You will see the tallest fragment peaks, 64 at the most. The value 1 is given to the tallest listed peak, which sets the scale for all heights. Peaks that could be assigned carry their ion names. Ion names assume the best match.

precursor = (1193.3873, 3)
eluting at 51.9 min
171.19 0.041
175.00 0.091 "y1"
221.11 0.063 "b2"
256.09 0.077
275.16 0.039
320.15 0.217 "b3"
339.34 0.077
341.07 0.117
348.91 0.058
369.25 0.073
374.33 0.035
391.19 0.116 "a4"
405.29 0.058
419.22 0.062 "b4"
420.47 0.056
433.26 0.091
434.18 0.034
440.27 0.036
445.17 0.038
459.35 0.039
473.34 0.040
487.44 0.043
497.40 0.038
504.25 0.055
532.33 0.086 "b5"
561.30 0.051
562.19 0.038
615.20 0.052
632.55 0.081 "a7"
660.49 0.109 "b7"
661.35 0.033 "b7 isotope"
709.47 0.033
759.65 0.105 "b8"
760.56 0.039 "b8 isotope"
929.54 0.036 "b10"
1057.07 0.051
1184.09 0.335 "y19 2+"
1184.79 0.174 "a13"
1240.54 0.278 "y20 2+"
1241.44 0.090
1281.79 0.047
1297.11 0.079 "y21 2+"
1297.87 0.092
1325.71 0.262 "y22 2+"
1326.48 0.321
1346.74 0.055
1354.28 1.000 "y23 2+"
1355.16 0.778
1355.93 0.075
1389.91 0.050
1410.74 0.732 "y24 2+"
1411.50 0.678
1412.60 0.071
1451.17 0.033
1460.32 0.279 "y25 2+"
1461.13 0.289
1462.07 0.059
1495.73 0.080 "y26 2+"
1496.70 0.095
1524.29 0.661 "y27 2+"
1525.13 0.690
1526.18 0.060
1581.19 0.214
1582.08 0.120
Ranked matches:
- YGVVLGAVIGGILGVVLLLLLLFYLIRYCWLR | probable
Formula: C178H285N39O36S | Bonds covered: 13 of 31 | Source protein: Myelin protein P0 (Mpz, P27573) | Position in protein: 154-185 | Species: Mus musculus | Precursor neutral mass: 3577.140 Da

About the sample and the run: The material is from Mus musculus. Conditions of this sample: strain: C57BL/6J; material: sciatic nerve myelin fraction (pooled nerves); extract: myelin isolated by sucrose gradient ultracentrifugation. Protease: trypsin. Fragmentation: HCD; instrument: Orbitrap Fusion Lumos. Fragment masses are of low resolution, good to about 0.5 m/z.